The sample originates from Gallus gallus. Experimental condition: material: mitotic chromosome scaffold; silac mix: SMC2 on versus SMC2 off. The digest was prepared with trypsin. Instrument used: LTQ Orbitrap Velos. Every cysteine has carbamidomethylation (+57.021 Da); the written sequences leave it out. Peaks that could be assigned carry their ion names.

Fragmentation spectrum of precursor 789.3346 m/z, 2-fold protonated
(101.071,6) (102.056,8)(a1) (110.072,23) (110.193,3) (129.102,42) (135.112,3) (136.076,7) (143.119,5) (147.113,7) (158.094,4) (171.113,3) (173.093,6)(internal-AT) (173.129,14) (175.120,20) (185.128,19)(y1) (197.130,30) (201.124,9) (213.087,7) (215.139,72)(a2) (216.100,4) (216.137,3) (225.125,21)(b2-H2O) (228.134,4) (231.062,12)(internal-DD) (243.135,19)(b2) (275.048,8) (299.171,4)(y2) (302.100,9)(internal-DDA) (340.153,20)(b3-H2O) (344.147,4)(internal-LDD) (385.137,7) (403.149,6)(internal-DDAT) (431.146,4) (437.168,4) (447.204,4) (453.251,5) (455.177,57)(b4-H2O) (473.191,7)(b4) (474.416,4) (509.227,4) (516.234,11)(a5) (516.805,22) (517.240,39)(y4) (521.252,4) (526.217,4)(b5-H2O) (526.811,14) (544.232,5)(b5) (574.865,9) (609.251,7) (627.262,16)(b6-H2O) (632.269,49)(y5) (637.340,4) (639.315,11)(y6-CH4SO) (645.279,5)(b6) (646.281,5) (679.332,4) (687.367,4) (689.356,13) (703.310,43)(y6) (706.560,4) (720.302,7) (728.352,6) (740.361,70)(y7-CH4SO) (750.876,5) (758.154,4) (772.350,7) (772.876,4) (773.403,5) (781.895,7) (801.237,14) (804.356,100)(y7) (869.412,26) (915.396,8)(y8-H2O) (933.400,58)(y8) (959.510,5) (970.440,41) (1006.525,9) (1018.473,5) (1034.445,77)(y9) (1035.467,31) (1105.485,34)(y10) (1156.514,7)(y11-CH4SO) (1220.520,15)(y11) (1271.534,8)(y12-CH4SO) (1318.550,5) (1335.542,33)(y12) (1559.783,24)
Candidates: {"ELDDATETADAM(ox)NR(+10)": "99%"}
Mods: oxidation on M12 and a heavy SILAC label on R14
Error: -0.3 ppm
Bonds covered: 11 of 13
From protein: Myosin-9 (MYH9, P14105)
Organism: Gallus gallus
Observed mass: 1576.655 Da
Residues the ladder does not order: E1-L2, A11-M12